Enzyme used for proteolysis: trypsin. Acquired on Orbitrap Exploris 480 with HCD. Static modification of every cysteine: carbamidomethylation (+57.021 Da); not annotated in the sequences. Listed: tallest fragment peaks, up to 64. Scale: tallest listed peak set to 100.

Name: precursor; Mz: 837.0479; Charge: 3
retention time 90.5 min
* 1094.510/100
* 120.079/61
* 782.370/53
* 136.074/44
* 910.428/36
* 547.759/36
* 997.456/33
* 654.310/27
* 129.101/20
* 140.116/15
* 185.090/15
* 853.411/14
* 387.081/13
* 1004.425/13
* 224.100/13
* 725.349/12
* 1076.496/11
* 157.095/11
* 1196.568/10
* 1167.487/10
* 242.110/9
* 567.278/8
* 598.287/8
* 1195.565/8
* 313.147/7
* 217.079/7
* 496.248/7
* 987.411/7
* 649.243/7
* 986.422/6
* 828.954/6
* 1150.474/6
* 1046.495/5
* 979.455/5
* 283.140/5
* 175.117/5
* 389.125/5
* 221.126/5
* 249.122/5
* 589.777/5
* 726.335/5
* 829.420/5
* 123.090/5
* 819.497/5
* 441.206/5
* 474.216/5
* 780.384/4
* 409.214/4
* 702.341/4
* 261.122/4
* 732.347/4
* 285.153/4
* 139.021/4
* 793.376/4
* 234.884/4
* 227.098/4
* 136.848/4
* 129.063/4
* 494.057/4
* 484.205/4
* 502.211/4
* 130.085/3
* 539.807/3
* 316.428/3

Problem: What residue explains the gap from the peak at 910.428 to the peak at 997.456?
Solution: The interval measures 87.028 and matches serine (S), residue mass 87.032.

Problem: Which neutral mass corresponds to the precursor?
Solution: Subtract 1.00728 from the m/z and multiply the result by 3: 2508.122 Da.

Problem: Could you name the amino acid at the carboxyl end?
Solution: R, arginine.

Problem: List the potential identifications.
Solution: {"SEGDLM[Oxidation]LNGAYFTPSGAGASASYAR": "secure"}

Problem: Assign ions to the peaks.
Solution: 120.079 is immonium F, 129.063 is GA internal, 136.074 is immonium Y, 157.095 is PS-CO internal, 175.117 is y1, 185.090 is PS internal, 217.079 is b2, 221.126 is FT-CO internal, 224.100 is PSG-H2O internal, 242.110 is PSG internal, 249.122 is FT internal, 261.122 is LM[Oxidation] internal, 285.153 is LNG internal, 313.147 is PSGA internal, 389.125 is b4, 409.214 is y3, 441.206 is PSGAGA internal, 474.216 is a5, 484.205 is b5-H2O, 496.248 is y4, 502.211 is b5, 547.759 is y12²⁺, 567.278 is y5, 589.777 is y13-NH3²⁺, 598.287 is y13²⁺, 649.243 is b6, 654.310 is y6, 725.349 is y7, 782.370 is y8, 853.411 is y9, 910.428 is y10, 979.455 is y11-H2O, 986.422 is b10-H2O, 987.411 is b10-NH3, 997.456 is y11, 1004.425 is b10, 1076.496 is y12-H2O, 1094.510 is y12, 1150.474 is b11-NH3, 1167.487 is b11, 1195.565 is y13, 1196.568 is y13 iso1

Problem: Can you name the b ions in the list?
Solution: b2, b4, b5, b6, b10 and b11.

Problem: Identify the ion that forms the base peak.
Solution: The peak at m/z 1094.510 comes from y12, that is, the last 12 residues (PSGAGASASYAR), charge 1+.

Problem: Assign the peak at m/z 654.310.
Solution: m/z 654.310 = y6; the last 6 residues (SASYAR), charge 1+.

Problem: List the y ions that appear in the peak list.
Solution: y1, y3, y4, y5, y6, y7, y8, y9, y10, y11, y12 and y13.